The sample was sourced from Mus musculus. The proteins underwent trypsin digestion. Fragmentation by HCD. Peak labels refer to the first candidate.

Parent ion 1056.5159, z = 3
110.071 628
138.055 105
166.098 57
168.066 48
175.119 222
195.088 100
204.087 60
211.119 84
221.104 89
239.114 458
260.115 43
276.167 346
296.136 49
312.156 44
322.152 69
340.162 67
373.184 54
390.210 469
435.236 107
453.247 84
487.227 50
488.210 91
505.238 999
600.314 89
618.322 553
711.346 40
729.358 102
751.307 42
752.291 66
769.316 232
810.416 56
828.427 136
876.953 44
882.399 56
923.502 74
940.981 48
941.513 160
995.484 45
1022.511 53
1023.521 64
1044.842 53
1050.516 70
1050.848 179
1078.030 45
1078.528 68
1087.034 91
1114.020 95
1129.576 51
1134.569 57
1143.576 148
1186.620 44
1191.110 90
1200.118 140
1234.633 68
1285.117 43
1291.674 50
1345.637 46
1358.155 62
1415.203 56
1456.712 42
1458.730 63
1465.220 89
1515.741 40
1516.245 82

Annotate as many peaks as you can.
175.119 y1 +R | 276.167 y2 +T | 390.210 y3 +N | 505.238 y4 +D | 618.322 y5 +L | 769.316 y6 +C[Trioxidation] | 882.399 y7 +L | 995.484 y8 +L | 1114.020 y18^2 | 1358.155 y22^2 | 1465.220 y24^2 +TI | 1515.741 y25^2 +T | 239.114 b2 +HT | 340.162 b3 +T | 453.247 b4 +I | 600.314 b5 +F | 729.358 b6 +E | 828.427 b7 +V | 941.513 b8 +L | 876.953 b15^2 | 940.981 b16^2 +Q | 1022.511 b17^2 +Y | 1087.034 b18^2 +E | 1143.576 b19^2 +L | 1200.118 b20^2 +L | 373.184 y3-NH3 | 487.227 y4-H2O | 488.210 y4-NH3 | 751.307 y6-H2O | 752.291 y6-NH3 | 1456.712 y24-NH3^2 | 221.104 b2-H2O | 322.152 b3-H2O | 435.236 b4-H2O | 711.346 b6-H2O | 810.416 b7-H2O | 923.502 b8-H2O | 1078.030 b18-H2O^2 | 1078.528 b18-NH3^2 | 1134.569 b19-H2O^2 | 1191.110 b20-H2O^2 | 211.119 a2 | 1050.516 p-H2O^3 | 1050.848 p-NH3^3 | 110.071 immonium H | 1516.245 y25^2 isotope

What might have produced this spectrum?
* HTTIFEVLPEKADRDQYELLC[Trioxidation]LDNTR	90%

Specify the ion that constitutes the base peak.
m/z 505.238 is due to y4, that is, the last 4 residues (DNTR), charge 1+.